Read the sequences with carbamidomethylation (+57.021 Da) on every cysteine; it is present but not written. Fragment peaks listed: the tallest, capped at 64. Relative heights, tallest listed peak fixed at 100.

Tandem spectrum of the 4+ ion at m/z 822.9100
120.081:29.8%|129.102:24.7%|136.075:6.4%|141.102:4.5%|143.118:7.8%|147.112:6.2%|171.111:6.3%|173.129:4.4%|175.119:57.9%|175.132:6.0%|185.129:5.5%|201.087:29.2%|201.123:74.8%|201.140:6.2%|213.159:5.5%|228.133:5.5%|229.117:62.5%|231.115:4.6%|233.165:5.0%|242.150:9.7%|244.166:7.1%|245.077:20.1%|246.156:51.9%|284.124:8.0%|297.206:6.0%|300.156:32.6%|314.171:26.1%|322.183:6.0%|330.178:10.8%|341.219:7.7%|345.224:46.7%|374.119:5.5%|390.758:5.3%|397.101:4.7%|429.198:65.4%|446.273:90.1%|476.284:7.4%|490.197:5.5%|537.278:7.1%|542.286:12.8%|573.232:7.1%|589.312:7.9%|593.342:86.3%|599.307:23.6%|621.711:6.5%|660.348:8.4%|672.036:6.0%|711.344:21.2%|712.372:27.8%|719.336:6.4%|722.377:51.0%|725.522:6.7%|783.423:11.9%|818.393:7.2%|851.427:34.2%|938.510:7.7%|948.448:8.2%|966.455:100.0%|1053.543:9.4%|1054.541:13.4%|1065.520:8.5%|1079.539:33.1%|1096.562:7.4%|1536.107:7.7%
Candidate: DLAEIGIAVGNNDVKQPEGTGMIDEEFTVAR
Estimated confidence: 0.99
Calculated monoisotopic mass: 3287.5980 Da
Cleavages seen: 15 of 30
Taxon: Homo sapiens
Peak labels: 175.12 [y1+]; 246.16 [y2+]; 345.22 [y3+]; 446.27 [y4+]; 593.34 [y5+]; 722.38 [y6+]; 851.43 [y7+]; 966.46 [y8+]; 1079.54 [y9+]; 229.12 [b2+]; 300.16 [b3+]; 429.20 [b4+]; 542.29 [b5+]; 599.31 [b6+]; 783.42 [b8+]; 948.45 [y8-H2O+]; 201.12 [a2+]; 143.12 [internal IG-CO]; 171.11 [internal IG]; 185.13 [internal LA]; 201.09 [internal AE]; 228.13 [internal AVG]; 242.15 [internal GIA]; 245.08 [internal DE]; 284.12 [internal PEG]; 314.17 [internal LAE]; 341.22 [internal GIAV]; 374.12 [internal DEE]; 573.23 [internal PEGTGM]; 120.08 [Imm-F]

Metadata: The origin of the sample is Homo sapiens. Enzyme used for proteolysis: trypsin. Precursors were fragmented using HCD.